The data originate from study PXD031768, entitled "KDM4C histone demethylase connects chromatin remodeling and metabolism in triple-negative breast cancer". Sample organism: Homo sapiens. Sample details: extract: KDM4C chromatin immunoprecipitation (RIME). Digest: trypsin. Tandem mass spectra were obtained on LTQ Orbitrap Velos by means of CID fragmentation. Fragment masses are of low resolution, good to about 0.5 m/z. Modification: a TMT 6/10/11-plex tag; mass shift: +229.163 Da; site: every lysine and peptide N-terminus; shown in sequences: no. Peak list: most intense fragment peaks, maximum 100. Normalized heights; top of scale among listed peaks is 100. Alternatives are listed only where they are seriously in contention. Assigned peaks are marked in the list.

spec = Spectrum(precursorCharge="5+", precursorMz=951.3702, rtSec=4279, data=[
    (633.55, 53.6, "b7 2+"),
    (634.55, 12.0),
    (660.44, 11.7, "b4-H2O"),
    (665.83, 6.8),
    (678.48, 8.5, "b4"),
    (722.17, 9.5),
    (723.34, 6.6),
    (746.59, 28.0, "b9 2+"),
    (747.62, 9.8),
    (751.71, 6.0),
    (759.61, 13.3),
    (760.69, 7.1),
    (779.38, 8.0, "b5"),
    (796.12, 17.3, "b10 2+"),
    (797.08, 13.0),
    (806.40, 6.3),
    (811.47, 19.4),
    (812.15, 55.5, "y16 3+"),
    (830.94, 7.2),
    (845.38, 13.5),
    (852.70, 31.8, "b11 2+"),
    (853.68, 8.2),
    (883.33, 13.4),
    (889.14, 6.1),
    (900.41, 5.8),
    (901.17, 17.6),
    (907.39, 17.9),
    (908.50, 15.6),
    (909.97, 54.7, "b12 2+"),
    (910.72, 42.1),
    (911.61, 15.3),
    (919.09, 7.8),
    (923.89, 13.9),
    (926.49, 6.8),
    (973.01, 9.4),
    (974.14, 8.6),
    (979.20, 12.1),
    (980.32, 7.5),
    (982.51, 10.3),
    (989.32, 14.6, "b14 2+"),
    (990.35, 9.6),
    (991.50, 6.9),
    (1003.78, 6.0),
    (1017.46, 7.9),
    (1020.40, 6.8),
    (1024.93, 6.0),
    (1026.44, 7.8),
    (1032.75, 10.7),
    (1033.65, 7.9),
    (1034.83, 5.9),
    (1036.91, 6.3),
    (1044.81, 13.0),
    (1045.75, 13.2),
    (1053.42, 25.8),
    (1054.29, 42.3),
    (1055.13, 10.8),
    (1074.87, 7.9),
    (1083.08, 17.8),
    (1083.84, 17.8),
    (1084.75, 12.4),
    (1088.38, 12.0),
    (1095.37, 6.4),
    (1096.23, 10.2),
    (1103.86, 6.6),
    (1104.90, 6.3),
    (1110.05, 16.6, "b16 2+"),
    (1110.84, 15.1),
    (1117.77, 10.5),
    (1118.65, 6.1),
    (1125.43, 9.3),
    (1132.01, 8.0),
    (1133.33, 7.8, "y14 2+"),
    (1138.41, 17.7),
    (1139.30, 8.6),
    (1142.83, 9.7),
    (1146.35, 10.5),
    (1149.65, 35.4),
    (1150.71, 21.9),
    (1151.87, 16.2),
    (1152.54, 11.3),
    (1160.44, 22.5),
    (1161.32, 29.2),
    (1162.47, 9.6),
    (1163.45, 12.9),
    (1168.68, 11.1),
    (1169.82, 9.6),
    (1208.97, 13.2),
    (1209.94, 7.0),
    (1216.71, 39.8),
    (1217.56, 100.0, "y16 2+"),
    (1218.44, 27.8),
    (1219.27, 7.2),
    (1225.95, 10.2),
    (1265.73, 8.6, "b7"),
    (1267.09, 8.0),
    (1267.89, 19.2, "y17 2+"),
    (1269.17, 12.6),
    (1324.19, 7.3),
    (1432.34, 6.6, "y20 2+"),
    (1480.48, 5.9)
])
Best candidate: TFTVTEKPEVIDASELTPAVTTYKLVINGKTLK
How sure: high
Formula: C204[13C]20H372N43[15N]5O62
Monoisotopic mass: 4751.7954 Da
Matched intensity: 30%
Protein: Immunoglobulin G-binding protein G (spg, P06654)
Residues: 277-309
Protein's organism: Streptococcus sp.
Observed mass: 4751.815 Da
Order not shown by the fragments: T1-V4, E6-K7, P8-E9, E15-L16, P18-A19, V20-K33